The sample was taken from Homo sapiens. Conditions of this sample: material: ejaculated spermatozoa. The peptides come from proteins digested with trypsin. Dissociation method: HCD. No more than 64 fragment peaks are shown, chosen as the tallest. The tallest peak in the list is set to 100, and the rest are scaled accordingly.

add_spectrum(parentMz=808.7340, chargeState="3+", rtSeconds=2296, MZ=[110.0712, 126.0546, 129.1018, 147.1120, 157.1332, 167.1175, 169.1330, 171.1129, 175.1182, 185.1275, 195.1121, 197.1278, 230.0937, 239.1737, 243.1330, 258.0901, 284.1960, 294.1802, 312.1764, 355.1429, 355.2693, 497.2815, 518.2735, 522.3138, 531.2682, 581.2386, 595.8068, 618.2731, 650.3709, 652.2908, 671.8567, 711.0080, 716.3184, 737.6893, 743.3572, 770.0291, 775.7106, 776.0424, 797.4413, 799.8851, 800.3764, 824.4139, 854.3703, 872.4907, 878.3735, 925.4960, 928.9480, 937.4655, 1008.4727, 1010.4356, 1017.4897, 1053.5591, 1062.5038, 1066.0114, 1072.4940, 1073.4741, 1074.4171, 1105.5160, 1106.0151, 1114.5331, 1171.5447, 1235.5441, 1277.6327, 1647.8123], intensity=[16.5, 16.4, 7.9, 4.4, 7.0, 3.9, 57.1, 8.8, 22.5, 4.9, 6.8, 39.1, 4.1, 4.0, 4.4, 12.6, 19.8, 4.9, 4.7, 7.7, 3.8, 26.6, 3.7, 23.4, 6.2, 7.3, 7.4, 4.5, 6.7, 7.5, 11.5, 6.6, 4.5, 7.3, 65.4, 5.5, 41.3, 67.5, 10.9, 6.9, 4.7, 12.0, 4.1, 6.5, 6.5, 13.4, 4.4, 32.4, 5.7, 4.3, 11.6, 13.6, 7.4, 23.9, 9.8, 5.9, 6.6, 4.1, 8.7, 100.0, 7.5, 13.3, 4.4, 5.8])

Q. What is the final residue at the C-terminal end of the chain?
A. Arginine [R].

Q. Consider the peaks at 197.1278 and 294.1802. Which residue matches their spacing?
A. With a residue mass of 97.0528, proline (P) matches the gap of 97.0524.

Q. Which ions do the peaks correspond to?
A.
1114.5331  y(19)^2+
776.0424  y(20)^3+ M+1
743.3572  y(19)^3+
169.1330  a(2)
775.7106  y(20)^3+
197.1278  b(2)
937.4655  y(16)^2+
1066.0114  y(18)^2+
522.3138  y(4)
175.1182  y(1)
110.0712  immonium H
1053.5591  y(8)
925.4960  y(7)
258.0901  internal-PC(cam)
824.4139  y(14)^2+
1017.4897  y(17)^2+
797.4413  y(6)
1106.0151  y(19)-NH3^2+
355.1429  internal-PPC(cam)
595.8068  y(9)^2+
581.2386  internal-PPC(cam)PE
195.1121  internal-PP
650.3709  y(5)
711.0080  y(18)^3+
1647.8123  y(14)
1008.4727  y(17)-H2O^2+
294.1802  b(3)
312.1764  y(2)
1277.6327  y(10)
928.9480  y(16)-NH3^2+
1105.5160  y(19)-H2O^2+
230.0937  internal-PC(cam)-CO
167.1175  internal-PP-CO

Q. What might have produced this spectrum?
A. VPPPC(cam)PEPSSVSHQQFQPLHR
Est. probability: 99%